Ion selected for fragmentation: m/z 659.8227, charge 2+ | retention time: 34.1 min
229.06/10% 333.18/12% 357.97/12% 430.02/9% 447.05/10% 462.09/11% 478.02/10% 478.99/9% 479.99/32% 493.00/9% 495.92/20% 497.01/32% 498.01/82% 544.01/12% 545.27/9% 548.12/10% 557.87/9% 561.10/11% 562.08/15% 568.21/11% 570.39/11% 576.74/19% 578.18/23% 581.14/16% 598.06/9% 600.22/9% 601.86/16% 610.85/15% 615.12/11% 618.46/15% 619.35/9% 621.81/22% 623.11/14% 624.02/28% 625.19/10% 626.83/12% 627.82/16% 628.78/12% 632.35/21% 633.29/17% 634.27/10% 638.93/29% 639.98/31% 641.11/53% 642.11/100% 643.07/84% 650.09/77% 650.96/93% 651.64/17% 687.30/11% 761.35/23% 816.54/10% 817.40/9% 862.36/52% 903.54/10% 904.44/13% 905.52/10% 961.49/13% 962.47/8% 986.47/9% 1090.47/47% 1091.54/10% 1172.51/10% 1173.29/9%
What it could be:
  VEEVTEAVEGEK (0.99)
Modified residues: none
Interpreted peaks: {"333.18": "y3", "462.09": "y4", "561.10": "y5", "632.35": "y6", "761.35": "y7", "862.36": "y8", "961.49": "y9", "1090.47": "y10", "229.06": "b2", "357.97": "b3", "687.30": "b6", "986.47": "b9", "1172.51": "b11", "650.96": "p-H2O(2+)", "962.47": "y9 iso1", "1091.54": "y10 iso1"}

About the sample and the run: Digestion was done with trypsin. Ions fragmented via CID. Fragment m/z values are accurate only to about 0.5.